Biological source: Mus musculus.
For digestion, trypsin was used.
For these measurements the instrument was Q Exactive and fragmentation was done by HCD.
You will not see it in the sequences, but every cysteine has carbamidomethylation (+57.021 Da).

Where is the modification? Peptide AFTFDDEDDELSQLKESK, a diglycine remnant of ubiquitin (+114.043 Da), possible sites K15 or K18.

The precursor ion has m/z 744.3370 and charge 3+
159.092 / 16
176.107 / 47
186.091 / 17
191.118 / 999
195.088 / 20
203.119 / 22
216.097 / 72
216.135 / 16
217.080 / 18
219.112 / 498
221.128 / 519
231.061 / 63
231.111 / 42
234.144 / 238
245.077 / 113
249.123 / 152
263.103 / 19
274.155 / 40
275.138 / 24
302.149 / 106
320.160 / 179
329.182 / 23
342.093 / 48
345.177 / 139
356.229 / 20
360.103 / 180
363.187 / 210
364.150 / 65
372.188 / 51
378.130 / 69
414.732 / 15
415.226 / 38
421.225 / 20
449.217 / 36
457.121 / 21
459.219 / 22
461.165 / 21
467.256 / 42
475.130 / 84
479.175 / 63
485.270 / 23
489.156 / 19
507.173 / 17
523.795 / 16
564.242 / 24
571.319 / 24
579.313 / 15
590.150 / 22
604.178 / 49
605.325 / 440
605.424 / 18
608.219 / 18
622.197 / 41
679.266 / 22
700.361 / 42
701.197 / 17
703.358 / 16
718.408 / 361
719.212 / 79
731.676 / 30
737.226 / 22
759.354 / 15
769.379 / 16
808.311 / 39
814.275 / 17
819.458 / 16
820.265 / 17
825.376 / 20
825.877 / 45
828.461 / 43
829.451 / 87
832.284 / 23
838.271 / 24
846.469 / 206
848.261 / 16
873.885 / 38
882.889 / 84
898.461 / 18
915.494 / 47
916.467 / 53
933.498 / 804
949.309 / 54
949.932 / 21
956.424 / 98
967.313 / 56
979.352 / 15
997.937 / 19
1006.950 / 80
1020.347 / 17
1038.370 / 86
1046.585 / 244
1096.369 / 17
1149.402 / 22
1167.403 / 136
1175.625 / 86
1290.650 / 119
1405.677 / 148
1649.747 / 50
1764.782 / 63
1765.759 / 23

Placement on K15 fits y2+ at 234.144 and y3+ at 363.187; placement on K18 does not. K15 carries the modification: AFTFDDEDDELSQLK[GG]ESK.

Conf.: 0.99
Peak labels: 191.118 is a2+ | 216.097 is int. SQ | 216.135 is y2-H2O+ | 217.080 is int. ES | 219.112 is b2+ | 221.128 is int. FT-CO | 231.061 is int. DD | 231.111 is int. FT-H2O | 234.144 is y2+ | 245.077 is int. DE | 249.123 is int. FT | 263.103 is int. FD | 302.149 is b3-H2O+ | 320.160 is b3+ | 329.182 is int. LSQ | 342.093 is int. DDE-H2O | 345.177 is y3-H2O+ | 356.229 is int. LK[GG] | 360.103 is int. DDE | 363.187 is y3+ | 364.150 is int. TFD | 372.188 is int. K[GG]E | 378.130 is int. FDD | 414.732 is y6-H2O++ | 415.226 is y6-NH3++ | 449.217 is b4-H2O+ | 459.219 is int. K[GG]ES | 467.256 is y7++ | 475.130 is int. DDED | 479.175 is int. TFDD | 485.270 is int. LK[GG]E | 507.173 is int. FDDE | 523.795 is y8++ | 564.242 is b5-H2O+ | 571.319 is int. SQLK[GG] | 579.313 is y9-H2O++ | 605.325 is y4+ | 679.266 is b6-H2O+ | 718.408 is y5+ | 759.354 is y12-NH3++ | 808.311 is b7-H2O+ | 825.376 is y13++ | 828.461 is y6-H2O+ | 846.469 is y6+ | 873.885 is y14-H2O++ | 882.889 is y14++ | 915.494 is y7-H2O+ | 916.467 is y7-NH3+ | 933.498 is y7+ | 956.424 is y15++ | 997.937 is y16-H2O++ | 1006.950 is y16++ | 1038.370 is b9-H2O+ | 1046.585 is y8+ | 1167.403 is b10-H2O+ | 1175.625 is y9+ | 1290.650 is y10+ | 1405.677 is y11+ | 1649.747 is y13+ | 1764.782 is y14+